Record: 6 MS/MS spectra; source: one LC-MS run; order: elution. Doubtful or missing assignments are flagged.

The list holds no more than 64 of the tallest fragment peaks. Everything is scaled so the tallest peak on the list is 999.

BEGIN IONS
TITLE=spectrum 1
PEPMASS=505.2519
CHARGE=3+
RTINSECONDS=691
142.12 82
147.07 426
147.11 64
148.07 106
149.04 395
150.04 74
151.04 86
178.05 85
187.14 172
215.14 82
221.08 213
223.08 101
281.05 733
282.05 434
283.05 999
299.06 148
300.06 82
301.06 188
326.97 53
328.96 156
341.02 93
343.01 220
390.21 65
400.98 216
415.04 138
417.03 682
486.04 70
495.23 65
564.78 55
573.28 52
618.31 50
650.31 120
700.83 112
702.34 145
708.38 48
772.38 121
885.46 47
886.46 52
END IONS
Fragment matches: y1 +K = 147.11; y5 = 573.28; y7 +AQ = 772.38; y8 +I = 885.46; y10 2+ +DQ = 564.78; y12 2+ +GN = 650.31; y13 2+ +T = 700.83; b2 +LT = 215.14; y7-CH4SO = 708.38; y12-CH4SO 2+ = 618.31; a2 = 187.14; y8 M+1 = 886.46
Match: LTGNDQIAQM(+15.99)HAAK (good, 90%)
Calculated mass: 1512.7355 Da
Bonds covered: 7 of 13

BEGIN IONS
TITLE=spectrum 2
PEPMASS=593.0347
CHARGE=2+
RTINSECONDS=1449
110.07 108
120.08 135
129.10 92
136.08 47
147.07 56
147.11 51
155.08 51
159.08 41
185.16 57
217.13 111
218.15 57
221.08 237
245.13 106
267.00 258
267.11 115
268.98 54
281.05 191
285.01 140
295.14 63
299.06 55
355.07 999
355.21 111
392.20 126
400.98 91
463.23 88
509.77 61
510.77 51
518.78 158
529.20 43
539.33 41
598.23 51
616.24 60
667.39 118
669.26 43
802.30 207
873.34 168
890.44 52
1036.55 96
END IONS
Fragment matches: none
Match: unassigned

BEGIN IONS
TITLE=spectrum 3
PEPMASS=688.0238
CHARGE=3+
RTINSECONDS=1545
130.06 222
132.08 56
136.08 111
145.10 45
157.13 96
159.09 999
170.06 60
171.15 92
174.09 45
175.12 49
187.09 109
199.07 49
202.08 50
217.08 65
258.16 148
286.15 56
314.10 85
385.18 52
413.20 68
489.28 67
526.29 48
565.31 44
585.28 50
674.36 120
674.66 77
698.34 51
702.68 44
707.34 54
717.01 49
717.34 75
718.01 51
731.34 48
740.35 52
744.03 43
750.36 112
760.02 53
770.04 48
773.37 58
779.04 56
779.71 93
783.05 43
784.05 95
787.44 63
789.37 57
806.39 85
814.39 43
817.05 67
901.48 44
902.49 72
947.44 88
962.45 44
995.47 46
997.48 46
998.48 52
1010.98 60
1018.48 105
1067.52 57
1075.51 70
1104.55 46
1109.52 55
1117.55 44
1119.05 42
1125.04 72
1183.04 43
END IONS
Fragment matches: y1 +R = 175.12; y4 +SQV = 489.28; y6 +GQ = 674.36; y7 +L = 787.44; y8 +N = 901.48; a2 = 157.13; immonium Y = 136.08
Match: AIPSEVLSNSYNLGQSQVR (good, 85%)
Calculated mass: 2061.0491 Da
Bonds covered: 5 of 18

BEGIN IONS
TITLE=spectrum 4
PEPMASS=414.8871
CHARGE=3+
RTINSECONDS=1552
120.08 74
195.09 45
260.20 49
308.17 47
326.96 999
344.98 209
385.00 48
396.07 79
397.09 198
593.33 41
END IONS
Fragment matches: y2 +LK = 260.20; y5 +FAD = 593.33; b2 +GH = 195.09; b3 +I = 308.17; immonium F = 120.08
Match: GHINLDFADLK (good, 90%)
Calculated mass: 1241.6404 Da
Bonds covered: 4 of 10

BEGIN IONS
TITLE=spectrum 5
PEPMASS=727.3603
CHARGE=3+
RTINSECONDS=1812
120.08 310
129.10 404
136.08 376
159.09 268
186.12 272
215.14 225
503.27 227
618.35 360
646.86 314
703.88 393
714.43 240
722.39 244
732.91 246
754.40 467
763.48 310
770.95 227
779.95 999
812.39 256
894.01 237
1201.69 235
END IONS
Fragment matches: none
Match: no confident match

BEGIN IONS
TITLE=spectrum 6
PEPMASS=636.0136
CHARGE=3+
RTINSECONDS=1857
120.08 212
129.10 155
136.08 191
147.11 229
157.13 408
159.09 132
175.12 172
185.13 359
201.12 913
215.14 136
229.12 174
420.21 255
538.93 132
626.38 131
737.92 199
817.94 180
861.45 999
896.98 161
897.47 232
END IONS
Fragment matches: y1 +K = 147.11; y4 +GSE = 420.21; y12 2+ = 737.92; y13 2+ +C(+57.02) = 817.94; y14 2+ +S = 861.45; y15 2+ +A = 896.98; b2 +LA = 185.13; y1-H2O = 129.10; a2 = 157.13; immonium Y = 136.08; immonium W = 159.09; y15 2+ M+1 = 897.47
Match: LASC(+57.02)YLRPLIWIGSEK (good, 90%)
Calculated mass: 1905.0182 Da
Bonds covered: 6 of 15

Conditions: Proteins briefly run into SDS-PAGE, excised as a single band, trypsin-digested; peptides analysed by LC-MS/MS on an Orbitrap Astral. Proteins were proteolysed with trypsin. The instrument used was Orbitrap Astral.